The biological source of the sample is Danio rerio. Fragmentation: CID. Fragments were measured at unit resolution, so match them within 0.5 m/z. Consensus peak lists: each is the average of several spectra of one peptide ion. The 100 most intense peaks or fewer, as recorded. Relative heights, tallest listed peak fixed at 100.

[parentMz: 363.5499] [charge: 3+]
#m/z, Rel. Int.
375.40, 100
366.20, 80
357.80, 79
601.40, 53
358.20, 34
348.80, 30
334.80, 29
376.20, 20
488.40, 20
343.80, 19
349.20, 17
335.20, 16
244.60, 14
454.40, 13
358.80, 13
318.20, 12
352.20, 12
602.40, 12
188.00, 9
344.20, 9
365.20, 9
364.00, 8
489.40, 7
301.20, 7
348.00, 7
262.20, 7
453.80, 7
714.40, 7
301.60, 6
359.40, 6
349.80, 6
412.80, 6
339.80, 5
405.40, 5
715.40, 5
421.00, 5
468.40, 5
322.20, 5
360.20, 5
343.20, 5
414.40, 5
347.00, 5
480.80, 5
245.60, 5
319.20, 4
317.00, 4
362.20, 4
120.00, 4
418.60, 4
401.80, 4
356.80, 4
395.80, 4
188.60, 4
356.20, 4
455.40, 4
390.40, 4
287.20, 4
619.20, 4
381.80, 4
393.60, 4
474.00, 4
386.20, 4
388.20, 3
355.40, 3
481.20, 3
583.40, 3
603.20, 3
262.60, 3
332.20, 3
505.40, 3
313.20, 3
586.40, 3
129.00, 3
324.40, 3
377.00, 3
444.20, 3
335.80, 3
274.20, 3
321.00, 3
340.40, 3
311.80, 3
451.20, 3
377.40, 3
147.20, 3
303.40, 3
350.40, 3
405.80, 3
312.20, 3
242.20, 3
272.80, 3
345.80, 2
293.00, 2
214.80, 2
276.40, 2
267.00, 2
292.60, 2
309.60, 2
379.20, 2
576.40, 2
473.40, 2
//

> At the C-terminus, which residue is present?
Lysine (K).

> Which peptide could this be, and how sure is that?
1) KLPDFLIDK - 99%

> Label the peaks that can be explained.
y(1) 147.20 | y(2) 262.20 | y(3) 375.40 | y(4) 488.40 | y(4)++ 244.60 | y(5)++ 318.20 | b(2) 242.20 | b(4) 454.40 | b(5) 601.40 | b(6)-H2O++ 348.80 | y(3) isotope 376.20 | b(4) isotope 455.40 | y(4) isotope 489.40 | b(5) isotope 602.40

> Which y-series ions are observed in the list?
y1, y2, y3, y4 and y5.

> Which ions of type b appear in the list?
b2, b4 and b5.